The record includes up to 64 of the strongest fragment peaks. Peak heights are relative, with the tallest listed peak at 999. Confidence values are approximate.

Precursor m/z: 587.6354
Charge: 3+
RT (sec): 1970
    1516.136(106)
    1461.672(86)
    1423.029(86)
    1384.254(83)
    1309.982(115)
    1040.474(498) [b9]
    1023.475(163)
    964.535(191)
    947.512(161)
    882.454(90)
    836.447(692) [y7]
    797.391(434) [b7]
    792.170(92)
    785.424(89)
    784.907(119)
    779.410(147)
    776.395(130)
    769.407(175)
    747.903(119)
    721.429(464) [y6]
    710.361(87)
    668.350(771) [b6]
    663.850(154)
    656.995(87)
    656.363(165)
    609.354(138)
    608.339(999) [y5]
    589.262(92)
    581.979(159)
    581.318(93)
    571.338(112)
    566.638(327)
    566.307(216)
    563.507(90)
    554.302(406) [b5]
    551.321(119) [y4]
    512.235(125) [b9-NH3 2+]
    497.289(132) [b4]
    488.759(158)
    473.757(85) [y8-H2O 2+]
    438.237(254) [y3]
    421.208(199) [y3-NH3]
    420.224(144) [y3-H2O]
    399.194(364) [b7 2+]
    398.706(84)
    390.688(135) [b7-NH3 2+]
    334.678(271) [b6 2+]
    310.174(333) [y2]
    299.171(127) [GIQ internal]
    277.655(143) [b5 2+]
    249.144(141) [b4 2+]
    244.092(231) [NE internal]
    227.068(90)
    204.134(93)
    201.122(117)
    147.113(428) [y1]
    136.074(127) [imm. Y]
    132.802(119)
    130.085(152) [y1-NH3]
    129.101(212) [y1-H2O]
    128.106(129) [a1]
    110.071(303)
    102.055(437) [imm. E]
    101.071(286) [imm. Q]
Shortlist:
* (ac)-LRNAGNEQDLGIQYK [99%]
Modified residues: acetylation on the N-terminus
Calculated monoisotopic mass: 1759.8853 Da
Mass error: -0.5 ppm
Share of listed intensity explained: 66%
Bond coverage: 11 of 14
From protein: Catenin alpha-1 (CTNNA1, P35221)
Position in protein: 164-178
Protein's organism: Homo sapiens
Precursor neutral mass: 1759.884 Da
Order not shown by the fragments: L1-A4

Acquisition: Material from Homo sapiens was analysed. Proteins were digested with trypsin. The data were collected using HCD fragmentation.